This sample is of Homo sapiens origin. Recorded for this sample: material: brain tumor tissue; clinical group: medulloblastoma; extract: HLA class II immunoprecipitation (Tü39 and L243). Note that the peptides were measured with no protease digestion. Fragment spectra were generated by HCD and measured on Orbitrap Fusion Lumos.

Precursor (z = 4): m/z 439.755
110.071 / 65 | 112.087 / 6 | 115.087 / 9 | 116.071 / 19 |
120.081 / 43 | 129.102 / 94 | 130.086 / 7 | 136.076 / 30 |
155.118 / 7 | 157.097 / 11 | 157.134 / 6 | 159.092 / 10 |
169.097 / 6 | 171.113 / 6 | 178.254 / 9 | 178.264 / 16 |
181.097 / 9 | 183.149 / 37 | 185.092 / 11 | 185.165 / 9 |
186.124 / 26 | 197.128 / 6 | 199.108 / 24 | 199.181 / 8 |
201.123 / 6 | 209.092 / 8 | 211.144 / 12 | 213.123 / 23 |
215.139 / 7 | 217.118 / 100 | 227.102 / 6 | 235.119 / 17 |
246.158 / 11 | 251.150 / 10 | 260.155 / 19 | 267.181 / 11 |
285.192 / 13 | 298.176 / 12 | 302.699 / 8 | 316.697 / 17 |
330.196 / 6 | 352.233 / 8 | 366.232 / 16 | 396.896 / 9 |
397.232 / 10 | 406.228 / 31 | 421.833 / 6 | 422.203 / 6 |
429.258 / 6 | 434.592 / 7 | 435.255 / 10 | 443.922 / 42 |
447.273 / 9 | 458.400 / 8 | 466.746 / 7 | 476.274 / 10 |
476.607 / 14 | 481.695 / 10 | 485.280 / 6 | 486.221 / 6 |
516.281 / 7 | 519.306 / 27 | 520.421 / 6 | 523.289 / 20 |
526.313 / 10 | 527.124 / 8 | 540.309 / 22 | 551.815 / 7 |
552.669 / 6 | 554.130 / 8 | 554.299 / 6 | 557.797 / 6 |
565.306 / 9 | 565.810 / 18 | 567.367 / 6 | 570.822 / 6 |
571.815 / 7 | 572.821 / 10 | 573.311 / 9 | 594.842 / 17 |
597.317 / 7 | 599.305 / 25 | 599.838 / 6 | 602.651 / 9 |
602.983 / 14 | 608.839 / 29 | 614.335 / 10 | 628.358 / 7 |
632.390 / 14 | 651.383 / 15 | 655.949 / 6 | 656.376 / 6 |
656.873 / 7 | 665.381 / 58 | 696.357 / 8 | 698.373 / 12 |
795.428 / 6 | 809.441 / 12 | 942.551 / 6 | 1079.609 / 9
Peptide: GKVPHIVPNHHLPLPT
Confidence: very high
PTMs: none | Molecular formula: C82H130N24O19 | Explained intensity: 50% | Backbone bonds with an ion: 11 of 15 | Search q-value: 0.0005 | Taxon: Homo sapiens | Neutral mass: 1754.991 Da | Stretches of unproven order: G1-K2, P4-H5, P8-N9, P15-T16
Annotated peaks: 217.12 (y2), 186.12 (b2), 285.19 (b3), 519.31 (b5), 260.16 (b5(2+)), 632.39 (b6), 316.70 (b6(2+)), 366.23 (b7(2+)), 942.55 (b9), 1079.61 (b10), 540.31 (b10(2+)), 608.84 (b11(2+)), 406.23 (b11(3+)), 665.38 (b12(2+)), 443.92 (b12(3+)), 476.27 (b13(3+)), 199.11 (y2-H2O), 554.30 (y10-NH3(2+)), 169.10 (b2-NH3), 267.18 (b3-H2O), 251.15 (b5-H2O(2+)), 599.84 (b11-H2O(2+)), 656.38 (b12-H2O(2+)), 656.87 (b12-NH3(2+)), 435.26 (prec-H2O(4+)), 183.15 (internal LP-CO), 197.13 (internal VP), 211.14 (internal LP), 235.12 (internal PH), 447.27 (internal VPHI), 486.22 (internal PNHH), 599.31 (internal PNHHL), 696.36 (internal PNHHLP), 110.07 (Imm-H), 476.61 (b13(3+) 13C)